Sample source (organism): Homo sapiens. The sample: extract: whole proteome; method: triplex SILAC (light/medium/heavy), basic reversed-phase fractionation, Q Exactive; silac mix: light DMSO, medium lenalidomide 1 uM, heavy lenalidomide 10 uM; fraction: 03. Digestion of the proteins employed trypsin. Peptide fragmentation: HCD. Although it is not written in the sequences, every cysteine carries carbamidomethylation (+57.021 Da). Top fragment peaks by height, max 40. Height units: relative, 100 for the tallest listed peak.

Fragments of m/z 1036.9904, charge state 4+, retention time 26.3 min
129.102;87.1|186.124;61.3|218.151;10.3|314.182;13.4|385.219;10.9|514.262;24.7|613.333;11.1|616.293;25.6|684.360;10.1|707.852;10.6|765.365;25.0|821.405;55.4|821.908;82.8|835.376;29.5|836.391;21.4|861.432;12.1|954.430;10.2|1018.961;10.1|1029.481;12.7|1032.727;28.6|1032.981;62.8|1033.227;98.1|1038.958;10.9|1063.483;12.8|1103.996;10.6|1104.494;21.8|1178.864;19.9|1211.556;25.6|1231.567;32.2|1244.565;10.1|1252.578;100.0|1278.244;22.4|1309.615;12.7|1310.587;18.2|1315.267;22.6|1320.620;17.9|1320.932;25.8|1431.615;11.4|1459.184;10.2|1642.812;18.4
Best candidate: GKQAEVANQETKEDLPAENGETKTEESPASDEAGEKEAK (good, 90%)
PTMs: none
Calculated mass: 4143.9204 Da
Share of listed intensity explained: 74%
Bond coverage: 13 of 38
Precursor neutral mass: 4143.932 Da
Order not fixed by the main ion series: G1-K2, N8-K12, E13-L15, P16-E18, N19-S27, P28-A29, S30-D31, E32-E37, A38-K39
Annotation:
129.102;87.1 y1-H2O|186.124;61.3 b2|218.151;10.3 y2|314.182;13.4 b3|385.219;10.9 b4|514.262;24.7 b5|613.333;11.1 b6|616.293;25.6 y12²⁺|684.360;10.1 b7|707.852;10.6 ?|765.365;25.0 ?|821.405;55.4 b15²⁺|821.908;82.8 b15²⁺ iso1|835.376;29.5 y24³⁺|836.391;21.4 ?|861.432;12.1 y8|954.430;10.2 y27³⁺|1018.961;10.1 ?|1029.481;12.7 ?|1032.727;28.6 precursor-NH3⁴⁺|1032.981;62.8 precursor-NH3⁴⁺ iso1|1033.227;98.1 precursor-NH3⁴⁺ iso2|1038.958;10.9 ?|1063.483;12.8 y10|1103.996;10.6 y21²⁺|1104.494;21.8 y21²⁺ iso1|1178.864;19.9 ?|1211.556;25.6 ?|1231.567;32.2 y12|1244.565;10.1 ?|1252.578;100.0 y24²⁺|1278.244;22.4 ?|1309.615;12.7 ?|1310.587;18.2 ?|1315.267;22.6 ?|1320.620;17.9 y37³⁺|1320.932;25.8 ?|1431.615;11.4 ?|1459.184;10.2 ?|1642.812;18.4 ?